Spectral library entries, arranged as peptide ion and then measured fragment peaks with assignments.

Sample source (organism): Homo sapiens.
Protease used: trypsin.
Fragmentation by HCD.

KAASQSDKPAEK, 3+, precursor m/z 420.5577
(115.09,116) [int AA-CO]
(129.10,999) [y1-H2O+]
(130.09,211) [y1-NH3+]
(131.08,49) [int AS-CO]
(143.08,165) [int AA]
(147.11,301) [y1+]
(155.12,118)
(159.08,63) [int AS]
(169.10,164) [int PA]
(183.11,90) [b2-NH3+]
(185.11,33)
(197.44,33)
(198.09,36) [int SQ-H2O]
(200.14,47) [b2+]
(215.14,46)
(216.10,119) [int SQ]
(222.63,88) [y4++]
(226.12,122)
(230.11,53) [int AAS]
(240.13,68)
(254.15,78) [b3-NH3+]
(258.14,165) [y2-H2O+]
(271.18,73) [b3+]
(276.15,138) [y2+]
(298.14,210) [int PAE]
(313.15,56) [int SDK-H2O]
(331.16,55) [int SDK]
(341.18,52) [b4-NH3+]
(347.19,124) [y3+]
(357.22,46)
(358.21,78) [b4+]
(375.23,114)
(408.88,53)
(409.21,66)
(411.71,50)
(414.88,95) [precursor-NH3+++]
(415.22,99) [precursor-NH3+++ isotope]
(442.72,52) [y8-H2O++]
(443.22,101) [y8-NH3++]
(444.24,669) [y4+]
(468.72,88)
(477.73,49)
(486.74,53) [y9-NH3++]
(489.19,52)
(495.25,163) [y9++]
(530.77,211) [y10++]
(557.28,46) [b11++]
(566.29,193) [y11++]
(572.34,148) [y5+]
(596.54,33)
(628.29,47)
(671.30,87) [b7-NH3+]
(687.37,81) [y6+]
(688.33,160) [b7+]
(739.33,34)
(774.40,288) [y7+]
(781.71,42)
(846.45,50)
(854.35,47)
(867.63,46)
(885.43,76) [y8-NH3+]
(989.49,127) [y9+]
(1121.25,33)
(1150.56,33)
Confidence: 0.99